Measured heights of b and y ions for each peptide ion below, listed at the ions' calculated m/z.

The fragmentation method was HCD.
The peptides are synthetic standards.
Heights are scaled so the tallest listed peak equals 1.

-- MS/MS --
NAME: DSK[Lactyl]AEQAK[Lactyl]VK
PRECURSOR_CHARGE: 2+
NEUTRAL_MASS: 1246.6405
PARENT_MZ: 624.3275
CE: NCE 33
147.113[0.227](y(1))  203.066[0.055](b(2))  246.181[0.118](y(2))
302.135[0.058](b(5)^2)  403.182[0.335](b(3))  446.297[0.212](y(3))
474.219[0.058](b(4))  517.334[0.196](y(4))  523.298[0.085](y(8)^2)
645.393[0.230](y(5))  774.436[0.555](y(6))  802.358[0.021](b(7))
845.473[1.000](y(7))  1002.474[0.012](b(8))  1045.589[0.120](y(8))

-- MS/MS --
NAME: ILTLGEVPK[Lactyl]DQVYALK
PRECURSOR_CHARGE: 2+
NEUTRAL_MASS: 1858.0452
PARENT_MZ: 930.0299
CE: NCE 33
147.113[0.110](y(1))  227.175[0.349](b(2))  260.197[0.070](y(2))
328.223[0.258](b(3))  331.234[0.064](y(3))  441.307[0.020](b(4))
494.297[0.172](y(4))  512.308[0.028](b(9)^2)  567.314[0.130](y(9)^2)
593.366[0.058](y(5))  627.371[0.030](b(6))  721.424[0.102](y(6))
836.451[0.110](y(7))  1036.567[0.031](y(8))  1133.620[1.000](y(9))
1232.688[0.157](y(10))  1361.731[0.047](y(11))  1418.753[0.234](y(12))
1531.837[0.040](y(13))  1632.884[0.042](y(14))

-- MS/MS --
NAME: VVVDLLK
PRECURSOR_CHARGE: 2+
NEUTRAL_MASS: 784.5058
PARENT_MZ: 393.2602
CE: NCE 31
147.113[0.240](y(1))  199.144[0.314](b(2))  260.197[0.167](y(2))
343.726[0.012](y(6)^2)  373.281[0.163](y(3))  413.239[0.007](b(4))
488.308[0.411](y(4))  526.324[0.007](b(5))  587.376[1.000](y(5))
639.408[0.002](b(6))  686.445[0.272](y(6))

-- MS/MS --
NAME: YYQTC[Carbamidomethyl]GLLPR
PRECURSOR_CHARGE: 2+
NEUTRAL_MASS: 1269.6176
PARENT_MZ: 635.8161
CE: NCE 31
175.119[0.990](y(1))  272.172[0.562](y(2))  327.134[0.181](b(2))
385.256[0.224](y(3))  455.193[0.076](b(3))  498.340[0.080](y(4))
554.284[0.006](y(9)^2)  555.361[0.376](y(5))  556.240[0.031](b(4))
715.392[0.556](y(6))  816.440[1.000](y(7))  944.498[0.481](y(8))
1107.562[0.106](y(9))

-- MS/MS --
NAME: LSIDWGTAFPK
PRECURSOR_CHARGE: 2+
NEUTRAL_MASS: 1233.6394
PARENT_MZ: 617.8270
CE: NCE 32
147.113[0.263](y(1))  201.123[1.000](b(2))  244.166[0.842](y(2))
314.207[0.055](b(3))  391.234[0.196](y(3))  403.713[0.037](y(7)^2)
429.234[0.136](b(4))  462.271[0.086](y(4))  517.769[0.013](y(9)^2)
563.319[0.045](y(5))  615.314[0.023](b(5))  620.340[0.498](y(6))
672.335[0.004](b(6))  806.420[0.563](y(7))  844.420[0.027](b(8))
921.446[0.817](y(8))  1034.531[0.292](y(9))  1088.541[0.002](b(10))
1121.563[0.228](y(10))

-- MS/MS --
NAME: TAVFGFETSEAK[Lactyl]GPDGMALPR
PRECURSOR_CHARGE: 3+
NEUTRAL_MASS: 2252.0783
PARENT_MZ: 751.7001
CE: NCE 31
173.092[0.522](b(2))  175.119[0.470](y(1))  272.160[0.848](b(3))
385.256[0.161](y(3))  419.229[0.030](b(4))  428.721[0.288](y(8)^2)
456.293[0.107](y(4))  457.232[0.123](y(9)^2)  476.250[0.050](b(5))
644.355[0.328](y(6))  759.382[0.147](y(7))  856.435[0.393](y(8))
913.456[1.000](y(9))  1069.484[0.006](b(10))  1113.572[0.213](y(10))
1140.521[0.060](b(11))  1184.609[0.133](y(11))  1397.658[0.022](b(13))
1777.843[0.007](y(16))

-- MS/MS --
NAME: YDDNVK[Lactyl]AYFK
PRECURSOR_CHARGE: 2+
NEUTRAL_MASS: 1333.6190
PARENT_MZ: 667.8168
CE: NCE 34
147.113[0.379](y(1))  279.098[0.396](b(2))  294.181[0.463](y(2))
394.124[0.178](b(3))  414.237[0.070](y(6)^2)  457.245[0.537](y(3))
508.167[0.132](b(4))  528.282[0.669](y(4))  607.236[0.096](b(5))
728.398[1.000](y(5))  827.466[0.287](y(6))  878.389[0.050](b(7))
941.509[0.205](y(7))  1056.536[0.495](y(8))  1171.563[0.467](y(9))

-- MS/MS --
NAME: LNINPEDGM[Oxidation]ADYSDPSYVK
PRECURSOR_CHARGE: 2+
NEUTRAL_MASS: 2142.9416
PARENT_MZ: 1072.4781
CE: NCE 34
147.113[0.081](y(1))  228.134[1.000](b(2))  246.181[0.078](y(2))
341.218[0.117](b(3))  409.245[0.063](y(3))  455.261[0.044](b(4))
496.277[0.045](y(4))  593.329[0.826](y(5))  708.356[0.060](y(6))
795.388[0.067](y(7))  845.351[0.056](y(15)^2)  958.452[0.137](y(8))
1144.516[0.085](y(10))  1348.573[0.051](y(12))  1349.568[0.062](b(12))
1689.695[0.080](y(15))

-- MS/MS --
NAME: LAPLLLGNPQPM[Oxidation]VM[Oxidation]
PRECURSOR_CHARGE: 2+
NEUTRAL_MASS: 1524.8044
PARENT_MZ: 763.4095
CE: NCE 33
166.053[0.256](y(1))  185.128[0.047](b(2))  265.122[0.251](y(2))
282.181[0.151](b(3))  395.265[0.155](b(4))  412.157[0.044](y(3))
508.349[0.170](b(5))  509.210[1.000](y(4))  621.433[0.076](b(6))
678.455[0.020](b(7))  734.321[0.184](y(6))  792.498[0.036](b(8))
848.364[0.023](y(7))  1017.609[0.038](b(10))

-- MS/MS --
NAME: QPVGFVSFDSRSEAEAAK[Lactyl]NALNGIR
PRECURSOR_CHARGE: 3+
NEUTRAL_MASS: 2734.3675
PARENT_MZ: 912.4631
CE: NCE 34
175.119[1.000](y(1))  226.119[0.197](b(2))  288.203[0.104](y(2))
325.187[0.218](b(3))  345.224[0.232](y(3))  529.277[0.122](b(5))
572.352[0.108](y(5))  643.389[0.093](y(6))  757.432[0.193](y(7))
1064.505[0.299](b(10))  1082.519[0.088](b(20)^2)  1220.606[0.083](b(11))
1671.877[0.087](y(15))

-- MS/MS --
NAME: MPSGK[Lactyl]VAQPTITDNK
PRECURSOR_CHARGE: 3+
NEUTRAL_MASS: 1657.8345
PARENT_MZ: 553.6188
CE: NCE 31
131.081[0.052](y(2)^2)  147.113[0.198](y(1))  229.101[0.124](b(2))
239.119[0.015](y(4)^2)  261.156[0.415](y(2))  287.139[0.160](b(5)^2)
316.133[0.031](b(3))  336.673[0.128](b(6)^2)  372.191[0.259](b(7)^2)
373.154[0.026](b(4))  376.183[0.132](y(3))  394.711[0.193](y(7)^2)
436.221[0.005](b(8)^2)  458.740[0.010](y(8)^2)  477.230[0.337](y(4))
484.747[0.011](b(9)^2)  494.259[0.013](y(9)^2)  573.270[0.385](b(5))
590.314[0.179](y(5))  672.339[0.683](b(6))  691.362[0.227](y(6))
743.376[0.214](b(7))  764.404[0.010](y(14)^2)  788.415[1.000](y(7))
871.434[0.157](b(8))  916.473[0.004](y(8))  1069.535[0.011](b(10))
1086.579[0.007](y(10))